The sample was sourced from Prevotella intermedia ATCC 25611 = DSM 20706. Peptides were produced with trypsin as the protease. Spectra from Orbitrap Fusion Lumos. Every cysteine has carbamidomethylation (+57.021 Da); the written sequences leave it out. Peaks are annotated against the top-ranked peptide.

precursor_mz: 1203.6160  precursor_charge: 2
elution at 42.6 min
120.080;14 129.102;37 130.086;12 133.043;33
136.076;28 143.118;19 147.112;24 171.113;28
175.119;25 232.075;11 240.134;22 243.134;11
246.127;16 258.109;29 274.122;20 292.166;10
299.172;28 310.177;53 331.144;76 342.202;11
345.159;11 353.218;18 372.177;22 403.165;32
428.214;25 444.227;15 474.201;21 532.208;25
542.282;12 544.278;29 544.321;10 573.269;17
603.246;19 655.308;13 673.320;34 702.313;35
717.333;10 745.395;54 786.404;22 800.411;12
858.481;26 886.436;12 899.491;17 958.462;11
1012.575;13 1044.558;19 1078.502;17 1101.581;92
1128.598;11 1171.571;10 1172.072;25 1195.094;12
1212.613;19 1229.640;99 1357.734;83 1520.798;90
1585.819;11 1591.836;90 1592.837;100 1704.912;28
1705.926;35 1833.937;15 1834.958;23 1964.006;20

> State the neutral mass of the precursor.
2405.217 Da, found by subtracting 1.00728 from the m/z and multiplying the difference by 2.

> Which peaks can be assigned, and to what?
y1 +R = 175.119, y4 +QQL = 544.321, y6 +SN = 745.395, y7 +I = 858.481, y8 +W = 1044.558, y9 +G = 1101.581, y10 +Q = 1229.640, y11 +K = 1357.734, y12 +Y = 1520.798, y13 +A = 1591.836, y14 +I = 1704.912, b2 +VA = 171.113, b3 +C = 331.144, b4 +L = 444.227, b5 +E = 573.269, b6 +E = 702.313, b8 +IA = 886.436, y10-NH3 = 1212.613, b12-NH3²⁺ = 673.320, a2 = 143.118, prec-NH3²⁺ = 1195.094, internal AC = 232.075, internal LE = 243.134, internal CL-CO = 246.127, internal CL = 274.122, internal YK = 292.166, internal ACL = 345.159, internal LEE = 372.177, internal CLE = 403.165, internal ACLE = 474.201, internal CLEE = 532.208, immonium C(cam) = 133.043, immonium Y = 136.076, y13 isotope = 1592.837, y14 isotope = 1705.926

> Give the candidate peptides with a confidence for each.
VACLEEIAYKQGWISNQQLR
Estimated probability: 99%
Alternatives: none found
Likely co-fragmented peptide: AVQEMM(+15.99)DSENKDLLIESFYK, 2+, precursor 1203.56. Ions: y1 = 147.112, b3 = 299.172, y2 = 310.177, b4 = 428.214, y4 = 544.278, y6 = 786.404, y7 = 899.491, y8 = 1012.575, y13 = 1585.819